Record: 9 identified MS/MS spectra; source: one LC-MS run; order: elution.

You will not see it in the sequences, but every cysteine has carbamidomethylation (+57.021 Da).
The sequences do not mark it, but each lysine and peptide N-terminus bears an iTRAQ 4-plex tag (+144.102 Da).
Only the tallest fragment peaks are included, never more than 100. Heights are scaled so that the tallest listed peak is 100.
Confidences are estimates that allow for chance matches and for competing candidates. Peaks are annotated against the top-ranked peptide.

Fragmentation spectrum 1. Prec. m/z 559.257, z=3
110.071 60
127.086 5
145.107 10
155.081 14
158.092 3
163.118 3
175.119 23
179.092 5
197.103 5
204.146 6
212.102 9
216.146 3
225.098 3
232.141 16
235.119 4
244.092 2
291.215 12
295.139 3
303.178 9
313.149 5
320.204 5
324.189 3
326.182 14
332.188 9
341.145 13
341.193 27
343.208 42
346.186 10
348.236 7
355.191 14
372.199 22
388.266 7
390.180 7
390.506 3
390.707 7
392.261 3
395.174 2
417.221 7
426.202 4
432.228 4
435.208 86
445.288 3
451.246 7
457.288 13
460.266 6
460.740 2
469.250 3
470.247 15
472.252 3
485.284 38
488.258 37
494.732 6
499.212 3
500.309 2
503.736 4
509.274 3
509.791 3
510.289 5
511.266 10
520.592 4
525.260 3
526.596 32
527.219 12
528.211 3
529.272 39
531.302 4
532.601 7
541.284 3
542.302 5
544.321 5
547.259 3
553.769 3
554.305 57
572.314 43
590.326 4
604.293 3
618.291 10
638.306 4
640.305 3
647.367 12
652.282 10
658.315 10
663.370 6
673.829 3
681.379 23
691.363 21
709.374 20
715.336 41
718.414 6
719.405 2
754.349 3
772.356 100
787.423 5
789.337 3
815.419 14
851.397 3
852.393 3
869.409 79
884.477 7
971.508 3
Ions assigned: y1 (175.119), y3 (343.208), y4 (472.252), y5 (529.272), y6 (658.315), y7 (715.336), y8 (772.356), y9 (869.409), y9^2 (435.208), y10^2 (503.736), y11^2 (547.259), b1 (232.141), b2 (303.178), y1-NH3 (158.092), y3-NH3 (326.182), y5-H2O (511.266), y6-H2O (640.305), y8-H2O (754.349), y9-H2O (851.397), y9-H2O^2 (426.202), y10-H2O^2 (494.732), y13-H3PO4^2 (638.306), y14-H3PO4^2 (673.829), b3-H3PO4 (372.199), b4-H3PO4 (485.284), b5-H3PO4 (572.314), b5-H2O (652.282), b6-H3PO4 (709.374), b6-H2O (789.337), b6-H3PO4^2 (355.191), b6-H2O^2 (395.174), b8-H3PO4^2 (432.228), b9-H3PO4^2 (460.740), b10-H3PO4^2 (525.260), b11-H3PO4^2 (553.769), b12-H3PO4^2 (618.291), a1 (204.146), prec-H3PO4^3 (526.596), int. PG-CO (127.086), int. PG (155.081), int. SH-CO (197.103), int. PGG (212.102), int. SH (225.098), int. HP (235.119), int. GGE (244.092), int. PGGE (341.145), H immonium (110.071)
Putative peptide: SAS(+79.97)LSHPGGEGEPAR
Assignment confidence: firm
Mods: phosphorylation on S3

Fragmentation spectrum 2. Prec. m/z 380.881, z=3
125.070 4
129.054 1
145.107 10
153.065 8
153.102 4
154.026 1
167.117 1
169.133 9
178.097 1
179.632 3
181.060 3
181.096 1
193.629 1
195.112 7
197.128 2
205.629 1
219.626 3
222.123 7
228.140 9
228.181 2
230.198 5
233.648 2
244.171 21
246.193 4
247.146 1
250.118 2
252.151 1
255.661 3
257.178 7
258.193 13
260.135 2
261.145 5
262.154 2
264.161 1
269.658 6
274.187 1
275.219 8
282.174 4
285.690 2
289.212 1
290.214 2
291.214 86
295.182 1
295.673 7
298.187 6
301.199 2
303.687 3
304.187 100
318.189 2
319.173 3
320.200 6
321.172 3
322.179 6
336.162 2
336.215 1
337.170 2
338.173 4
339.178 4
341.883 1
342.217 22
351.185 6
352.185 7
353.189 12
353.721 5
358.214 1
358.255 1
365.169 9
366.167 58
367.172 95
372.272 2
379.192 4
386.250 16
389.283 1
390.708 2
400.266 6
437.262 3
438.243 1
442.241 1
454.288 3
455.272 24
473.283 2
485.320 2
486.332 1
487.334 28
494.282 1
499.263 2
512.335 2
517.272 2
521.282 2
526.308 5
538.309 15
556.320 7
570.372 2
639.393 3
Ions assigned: y1 (291.214), y3 (487.334), y3^2 (244.171), b1 (258.193), b2 (386.250), b3 (473.283), y1-NH3 (274.187), y2-H2O (372.272), y4-H3PO4 (570.372), y4-H3PO4^2 (285.690), b3-H2O (455.272), b4-H3PO4 (556.320), a1 (230.198), a2 (358.255), cleaved tag (145.107)
Putative peptide: IQST(+79.97)PVK
Assignment confidence: good
Mods: phosphorylation on T4

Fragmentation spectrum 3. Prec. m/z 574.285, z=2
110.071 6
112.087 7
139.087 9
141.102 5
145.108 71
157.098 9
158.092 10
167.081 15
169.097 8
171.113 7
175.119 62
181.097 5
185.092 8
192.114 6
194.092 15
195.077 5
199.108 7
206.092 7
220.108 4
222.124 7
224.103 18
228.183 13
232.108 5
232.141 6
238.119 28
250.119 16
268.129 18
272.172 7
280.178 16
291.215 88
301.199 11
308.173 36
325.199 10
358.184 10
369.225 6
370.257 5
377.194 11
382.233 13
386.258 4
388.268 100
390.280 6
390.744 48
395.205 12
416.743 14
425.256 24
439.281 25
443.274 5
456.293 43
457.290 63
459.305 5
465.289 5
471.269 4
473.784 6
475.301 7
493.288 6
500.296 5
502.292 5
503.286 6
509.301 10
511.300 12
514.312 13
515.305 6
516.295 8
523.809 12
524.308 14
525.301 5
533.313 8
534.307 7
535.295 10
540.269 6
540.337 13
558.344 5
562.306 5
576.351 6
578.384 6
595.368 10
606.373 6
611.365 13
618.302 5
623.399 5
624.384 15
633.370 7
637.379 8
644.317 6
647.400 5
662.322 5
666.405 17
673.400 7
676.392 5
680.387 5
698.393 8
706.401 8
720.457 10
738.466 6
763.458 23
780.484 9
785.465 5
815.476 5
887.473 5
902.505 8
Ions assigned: y1 (291.215), y2 (388.268), y3 (475.301), y4 (576.351), y5 (673.400), b1 (308.173), y2-H2O (370.257), y3-H2O (457.290), b2-H3PO4 (377.194), b5-H3PO4 (662.322), a1 (280.178), prec-H3PO4^2 (525.301), cleaved tag (145.108)
Putative peptide: YS(+79.97)PTSPK
Assignment confidence: good
Mods: phosphorylation on S2

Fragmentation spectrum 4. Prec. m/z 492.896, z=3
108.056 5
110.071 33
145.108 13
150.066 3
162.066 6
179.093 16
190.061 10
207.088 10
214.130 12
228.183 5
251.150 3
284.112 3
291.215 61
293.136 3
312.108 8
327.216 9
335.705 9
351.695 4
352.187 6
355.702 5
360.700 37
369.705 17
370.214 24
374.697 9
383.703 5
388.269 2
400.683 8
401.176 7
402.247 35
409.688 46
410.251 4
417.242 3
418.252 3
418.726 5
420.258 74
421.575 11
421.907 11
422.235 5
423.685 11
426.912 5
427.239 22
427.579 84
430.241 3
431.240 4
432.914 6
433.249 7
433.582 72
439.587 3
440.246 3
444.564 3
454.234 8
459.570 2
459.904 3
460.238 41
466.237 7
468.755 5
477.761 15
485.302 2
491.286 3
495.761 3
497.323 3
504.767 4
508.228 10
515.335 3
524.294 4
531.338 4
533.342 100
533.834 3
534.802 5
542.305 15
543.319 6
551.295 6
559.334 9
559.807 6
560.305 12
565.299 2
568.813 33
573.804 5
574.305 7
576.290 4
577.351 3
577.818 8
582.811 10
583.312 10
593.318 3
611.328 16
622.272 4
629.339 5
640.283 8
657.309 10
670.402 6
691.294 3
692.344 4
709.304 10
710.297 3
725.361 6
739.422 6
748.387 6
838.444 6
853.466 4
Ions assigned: y1 (291.215), y2 (420.258), y3 (533.342), y4 (670.402), y4^2 (335.705), b1 (312.108), b4 (640.283), y2-H2O (402.247), y3-H2O (515.335), y5-H3PO4 (739.422), y5-H3PO4^2 (370.214), y6-H3PO4 (853.466), y6-H3PO4^2 (427.239), y7-H3PO4^2 (477.761), b2-H3PO4 (327.216), b3-H2O (508.228), b4-H3PO4 (542.305), b4-H2O (622.272), b5-H3PO4 (709.304), b6-H3PO4^2 (423.685), a1 (284.112), prec-H3PO4^3 (460.238), int. HL (251.150), H immonium (110.071), cleaved tag (145.108)
Putative peptide: S(+79.97)LTNS(+79.97)HLEK
Assignment confidence: firm
Mods: phosphorylation on S1 and phosphorylation on S5

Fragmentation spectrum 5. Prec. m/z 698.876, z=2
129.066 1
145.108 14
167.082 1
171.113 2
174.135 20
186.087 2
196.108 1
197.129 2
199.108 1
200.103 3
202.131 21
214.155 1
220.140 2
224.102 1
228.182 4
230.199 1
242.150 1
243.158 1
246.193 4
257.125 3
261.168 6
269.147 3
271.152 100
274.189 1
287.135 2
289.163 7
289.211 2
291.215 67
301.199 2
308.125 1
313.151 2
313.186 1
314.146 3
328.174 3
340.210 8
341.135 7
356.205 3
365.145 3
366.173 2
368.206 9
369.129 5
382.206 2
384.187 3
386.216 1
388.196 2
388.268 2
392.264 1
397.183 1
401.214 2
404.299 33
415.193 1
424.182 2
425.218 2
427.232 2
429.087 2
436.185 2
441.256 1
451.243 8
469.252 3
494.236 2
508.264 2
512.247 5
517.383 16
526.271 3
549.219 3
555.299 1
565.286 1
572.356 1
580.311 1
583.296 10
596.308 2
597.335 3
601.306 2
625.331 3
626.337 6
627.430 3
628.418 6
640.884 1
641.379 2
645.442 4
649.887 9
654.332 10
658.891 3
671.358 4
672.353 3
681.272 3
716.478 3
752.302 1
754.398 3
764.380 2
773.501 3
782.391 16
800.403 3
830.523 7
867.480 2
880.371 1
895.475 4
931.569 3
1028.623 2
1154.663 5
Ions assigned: y1 (291.215), y2 (404.299), y3 (517.383), y4 (645.442), y5 (716.478), y6 (773.501), y7 (830.523), y8 (931.569), y9 (1028.623), b1 (202.131), b2 (369.129), b6 (681.272), b8 (880.371), y1-NH3 (274.189), y4-H2O (627.430), y4-NH3 (628.418), b2-H3PO4 (271.152), b3-H3PO4 (368.206), b4-H3PO4 (469.252), b4-H2O (549.219), b5-H3PO4 (526.271), b6-H3PO4 (583.296), b7-H3PO4 (654.332), b8-H3PO4 (782.391), b9-H3PO4 (895.475), a1 (174.135), a2 (341.135), prec-H3PO4^2 (649.887), int. GA (129.066), int. PT-CO (171.113), int. GGA (186.087), int. PT (199.108), int. AQ (200.103), int. QL-CO (214.155), int. QL (242.150), int. GAQ (257.125), int. TGGA (287.135), int. PTGG (313.151), int. AQL (313.186), int. GGAQ (314.146), int. PTGGA (384.187), int. PTGGAQ (512.247), cleaved tag (145.108)
Putative peptide: GS(+79.97)PTGGAQLLK
Assignment confidence: firm
Mods: phosphorylation on S2

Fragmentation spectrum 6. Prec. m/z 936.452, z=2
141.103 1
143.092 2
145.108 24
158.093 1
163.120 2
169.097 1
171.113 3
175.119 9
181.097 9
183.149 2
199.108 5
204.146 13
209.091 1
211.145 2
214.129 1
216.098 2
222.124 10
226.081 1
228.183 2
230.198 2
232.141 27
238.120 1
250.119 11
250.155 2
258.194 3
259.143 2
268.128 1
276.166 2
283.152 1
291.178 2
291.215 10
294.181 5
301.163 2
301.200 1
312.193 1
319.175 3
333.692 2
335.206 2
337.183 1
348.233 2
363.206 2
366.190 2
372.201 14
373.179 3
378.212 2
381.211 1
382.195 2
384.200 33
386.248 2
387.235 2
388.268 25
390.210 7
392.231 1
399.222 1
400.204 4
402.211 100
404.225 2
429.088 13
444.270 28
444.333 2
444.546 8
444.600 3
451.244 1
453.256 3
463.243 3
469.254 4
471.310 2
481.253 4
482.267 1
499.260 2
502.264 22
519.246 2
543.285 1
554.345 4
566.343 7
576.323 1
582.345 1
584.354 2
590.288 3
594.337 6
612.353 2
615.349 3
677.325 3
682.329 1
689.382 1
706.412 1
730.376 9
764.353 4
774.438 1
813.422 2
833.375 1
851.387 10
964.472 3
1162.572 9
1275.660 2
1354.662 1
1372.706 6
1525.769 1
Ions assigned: y1 (175.119), y2 (276.166), y3 (390.210), y5 (590.288), y6 (677.325), y7 (764.353), y8 (851.387), y9 (964.472), y11 (1162.572), y12 (1275.660), y13 (1372.706), b1 (232.141), b2 (319.175), y1-NH3 (158.093), y2-NH3 (259.143), y3-H2O (372.201), y8-H2O (833.375), b2-H2O (301.163), b3-H3PO4 (402.211), b4-H3PO4 (499.260), b5-H3PO4 (612.353), a1 (204.146), a2 (291.178), int. PT-CO (171.113), int. PT-H2O (181.097), int. PL-CO (183.149), int. PT (199.108), int. PL (211.145), int. NT (216.098), int. LPT-H2O (294.181), int. LPT (312.193), int. PTIS (399.222), cleaved tag (145.108)
Putative peptide: SST(+79.97)PLPTISSSAENTR
Assignment confidence: good
Mods: phosphorylation on T3

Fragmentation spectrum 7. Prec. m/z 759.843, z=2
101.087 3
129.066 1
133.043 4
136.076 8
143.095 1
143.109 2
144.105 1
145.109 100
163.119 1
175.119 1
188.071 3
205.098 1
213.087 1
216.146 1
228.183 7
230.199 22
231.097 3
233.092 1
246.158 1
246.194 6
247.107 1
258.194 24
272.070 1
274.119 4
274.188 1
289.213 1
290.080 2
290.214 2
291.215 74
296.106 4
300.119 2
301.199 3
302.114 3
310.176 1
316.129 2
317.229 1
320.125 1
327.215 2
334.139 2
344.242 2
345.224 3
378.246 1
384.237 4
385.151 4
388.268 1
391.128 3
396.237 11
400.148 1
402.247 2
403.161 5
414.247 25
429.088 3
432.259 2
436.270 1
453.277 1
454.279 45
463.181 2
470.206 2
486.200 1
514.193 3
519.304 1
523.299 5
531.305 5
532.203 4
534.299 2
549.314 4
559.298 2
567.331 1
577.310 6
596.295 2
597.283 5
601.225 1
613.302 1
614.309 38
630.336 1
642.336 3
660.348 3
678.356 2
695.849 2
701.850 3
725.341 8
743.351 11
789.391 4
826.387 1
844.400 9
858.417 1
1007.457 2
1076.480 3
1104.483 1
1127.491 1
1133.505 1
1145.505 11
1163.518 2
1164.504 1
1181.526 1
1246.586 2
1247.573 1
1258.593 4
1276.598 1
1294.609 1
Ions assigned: y1 (291.215), y2 (454.279), y3 (614.309), y4 (743.351), y5 (844.400), y6 (1007.457), b1 (258.194), b2 (345.224), y1-NH3 (274.188), y2-H2O (436.270), y3-H2O (596.295), y3-NH3 (597.283), y4-H2O (725.341), y5-H2O (826.387), y7-H3PO4 (1076.480), y8-H3PO4 (1163.518), b2-H2O (327.215), b3-H3PO4 (414.247), b4-H3PO4 (577.310), b5-H3PO4 (678.356), a1 (230.199), a2 (317.229), int. TE-H2O (213.087), int. TE (231.097), int. EC-H2O (272.070), int. EC (290.080), int. TEC (391.128), C(cam) immonium (133.043), Y immonium (136.076), cleaved tag (145.109)
Putative peptide: LSS(+79.97)YTECYK
Assignment confidence: good
Mods: phosphorylation on S3

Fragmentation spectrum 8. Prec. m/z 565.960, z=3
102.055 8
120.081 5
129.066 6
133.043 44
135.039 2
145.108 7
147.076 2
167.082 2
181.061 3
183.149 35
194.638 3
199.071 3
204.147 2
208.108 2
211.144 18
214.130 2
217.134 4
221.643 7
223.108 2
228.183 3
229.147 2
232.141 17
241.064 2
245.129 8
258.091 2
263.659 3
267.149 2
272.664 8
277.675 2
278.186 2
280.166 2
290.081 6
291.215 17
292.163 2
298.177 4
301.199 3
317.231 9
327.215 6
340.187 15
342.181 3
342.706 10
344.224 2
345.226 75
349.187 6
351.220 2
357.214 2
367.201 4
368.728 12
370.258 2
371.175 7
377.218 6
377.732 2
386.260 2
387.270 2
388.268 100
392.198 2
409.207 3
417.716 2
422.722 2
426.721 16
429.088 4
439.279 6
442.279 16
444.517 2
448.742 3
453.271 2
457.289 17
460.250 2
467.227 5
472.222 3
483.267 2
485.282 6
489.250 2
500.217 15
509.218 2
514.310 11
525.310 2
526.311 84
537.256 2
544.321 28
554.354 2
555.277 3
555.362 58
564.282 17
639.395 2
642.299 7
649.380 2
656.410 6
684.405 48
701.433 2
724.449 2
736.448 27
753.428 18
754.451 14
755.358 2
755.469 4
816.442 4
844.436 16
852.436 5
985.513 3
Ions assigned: y1 (291.215), y2 (388.268), y2^2 (194.638), y4 (642.299), y6 (852.436), y6^2 (426.721), b1 (232.141), b2 (345.226), b3 (442.279), b4 (555.362), b5 (684.405), b6 (844.436), y2-H2O (370.258), y3-H3PO4 (457.289), y3-H2O (537.256), y3-H3PO4^2 (229.147), y4-H3PO4 (544.321), y4-H3PO4^2 (272.664), y6-H3PO4^2 (377.732), y6-H2O^2 (417.716), b2-H2O (327.215), a1 (204.147), a2 (317.231), a5 (656.410), a6 (816.442), int. IP-CO (183.149), int. IP (211.144), int. CP (258.091), int. PLS-H2O (280.166), int. EC (290.081), int. PLS (298.177), int. PLE (340.187), int. CPL (371.175), int. IPLE (453.271), int. PLEC (500.217), E immonium (102.055), C(cam) immonium (133.043), cleaved tag (145.108)
Putative peptide: SIPLECPLSS(+79.97)PK
Assignment confidence: firm
Mods: phosphorylation on S10

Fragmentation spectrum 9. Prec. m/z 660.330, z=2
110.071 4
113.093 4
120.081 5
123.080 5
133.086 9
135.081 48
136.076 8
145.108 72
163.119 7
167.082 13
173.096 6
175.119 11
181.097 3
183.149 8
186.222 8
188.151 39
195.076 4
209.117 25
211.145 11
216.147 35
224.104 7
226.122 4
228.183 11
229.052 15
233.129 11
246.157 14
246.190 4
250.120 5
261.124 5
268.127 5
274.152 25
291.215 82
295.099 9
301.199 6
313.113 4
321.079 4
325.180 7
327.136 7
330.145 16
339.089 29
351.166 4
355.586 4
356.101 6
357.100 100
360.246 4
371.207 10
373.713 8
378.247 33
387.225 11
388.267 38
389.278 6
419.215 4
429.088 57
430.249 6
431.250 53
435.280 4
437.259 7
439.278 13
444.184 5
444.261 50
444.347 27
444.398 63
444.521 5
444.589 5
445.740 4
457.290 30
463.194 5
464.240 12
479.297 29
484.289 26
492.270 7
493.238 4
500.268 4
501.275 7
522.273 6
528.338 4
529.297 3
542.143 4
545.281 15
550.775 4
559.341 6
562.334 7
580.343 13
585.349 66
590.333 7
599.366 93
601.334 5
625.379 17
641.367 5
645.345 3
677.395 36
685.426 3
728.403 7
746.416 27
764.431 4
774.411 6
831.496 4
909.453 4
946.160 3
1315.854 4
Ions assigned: y1 (291.215), y2 (378.247), y3 (479.297), y4 (580.343), y5 (677.395), b1 (216.147), y4-H2O (562.334), y6-H3PO4 (746.416), y6-H3PO4^2 (373.713), b4-H3PO4 (545.281), a1 (188.151), Y immonium (136.076), cleaved tag (145.108)
Putative peptide: APYS(+79.97)PTTSK
Assignment confidence: firm
Mods: phosphorylation on S4

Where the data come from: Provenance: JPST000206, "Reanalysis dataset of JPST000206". The sample derives from Homo sapiens. Proteins were cut into peptides with trypsin. The mass spectrometer used for acquisition was LTQ Orbitrap Velos.